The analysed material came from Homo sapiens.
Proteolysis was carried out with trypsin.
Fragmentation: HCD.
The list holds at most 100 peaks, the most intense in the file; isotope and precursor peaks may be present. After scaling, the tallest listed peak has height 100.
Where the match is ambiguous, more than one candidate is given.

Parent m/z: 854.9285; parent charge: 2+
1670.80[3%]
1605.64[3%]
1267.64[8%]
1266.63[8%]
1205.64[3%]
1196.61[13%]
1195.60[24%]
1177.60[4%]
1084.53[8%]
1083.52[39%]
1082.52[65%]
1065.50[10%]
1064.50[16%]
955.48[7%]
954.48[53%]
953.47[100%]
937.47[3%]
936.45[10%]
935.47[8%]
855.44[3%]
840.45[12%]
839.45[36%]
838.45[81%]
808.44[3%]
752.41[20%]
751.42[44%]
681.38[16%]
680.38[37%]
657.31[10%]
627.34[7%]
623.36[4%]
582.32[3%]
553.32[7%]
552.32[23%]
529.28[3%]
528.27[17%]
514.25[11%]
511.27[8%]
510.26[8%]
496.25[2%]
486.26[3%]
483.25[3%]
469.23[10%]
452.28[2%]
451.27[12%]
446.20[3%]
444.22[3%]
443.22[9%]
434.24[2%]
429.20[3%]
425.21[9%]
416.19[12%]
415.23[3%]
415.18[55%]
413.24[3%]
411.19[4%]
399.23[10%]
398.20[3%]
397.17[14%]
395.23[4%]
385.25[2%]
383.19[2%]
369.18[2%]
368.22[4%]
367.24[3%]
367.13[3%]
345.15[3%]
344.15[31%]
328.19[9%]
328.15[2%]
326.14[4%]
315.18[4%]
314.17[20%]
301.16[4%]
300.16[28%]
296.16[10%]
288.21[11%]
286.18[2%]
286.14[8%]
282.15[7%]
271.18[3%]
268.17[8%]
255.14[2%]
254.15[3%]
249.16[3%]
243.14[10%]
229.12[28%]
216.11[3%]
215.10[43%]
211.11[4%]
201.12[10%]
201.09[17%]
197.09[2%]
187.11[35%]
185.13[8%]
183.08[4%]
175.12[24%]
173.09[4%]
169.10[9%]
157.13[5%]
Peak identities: 175.12 [y1 +R] | 288.21 [y2 +I] | 451.27 [y3 +Y] | 552.32 [y4 +T] | 623.36 [y5 +A] | 680.38 [y6 +G] | 751.42 [y7 +A] | 838.45 [y8 +S] | 953.47 [y9 +N(deam)] | 1082.52 [y10 +E] | 1195.60 [y11 +L] | 1266.63 [y12 +A] | 215.10 [b2 +VD] | 314.17 [b3 +V] | 443.22 [b4 +E] | 514.25 [b5 +A] | 627.34 [b6 +L] | 271.18 [y2-NH3] | 434.24 [y3-NH3] | 935.47 [y9-H2O] | 936.45 [y9-NH3] | 1064.50 [y10-H2O] | 1177.60 [y11-H2O] | 197.09 [b2-H2O] | 296.16 [b3-H2O] | 425.21 [b4-H2O] | 496.25 [b5-H2O] | 187.11 [a2] | 286.18 [a3] | 486.26 [a5] | 157.13 [int(AL-CO)] | 173.09 [int(AT)] | 183.08 [int(EA-H2O)] | 185.13 [int(AL)] | 201.09 [int(EA)] | 201.12 [int(VE-CO)] | 211.11 [int(VE-H2O)] | 229.12 [int(VE)] | 243.14 [int(LE)] | 282.15 [int(VEA-H2O)] | 300.16 [int(VEA)] | 326.14 [int(DVE-H2O)] | 344.15 [int(DVE)] | 413.24 [int(VEAL)] | 415.18 [int(DVEA)] | 429.20 [int(ALEN(deam))] | 216.11 [b2 13C] | 301.16 [int(VEA) 13C] | 315.18 [b3 13C] | 345.15 [int(DVE) 13C] | 416.19 [int(DVEA) 13C] | 444.22 [b4 13C] | 452.28 [y3 13C] | 553.32 [y4 13C] | 681.38 [y6 13C] | 752.41 [y7 13C] | 839.45 [y8 13C] | 840.45 [y8 13C2] | 954.48 [y9 13C] | 955.48 [y9 13C2] | 1065.50 [y10-H2O 13C] | 1083.52 [y10 13C] | 1084.53 [y10 13C2] | 1196.61 [y11 13C] | 1267.64 [y12 13C]
Top hit: VDVEALEN(deam)SAGATYIR, probability 0.99
Modifications: deamidation on N8 | Formula: C73H117N19O28 | Protein's organism: Homo sapiens | Residues whose order the peaks leave open: V1-D2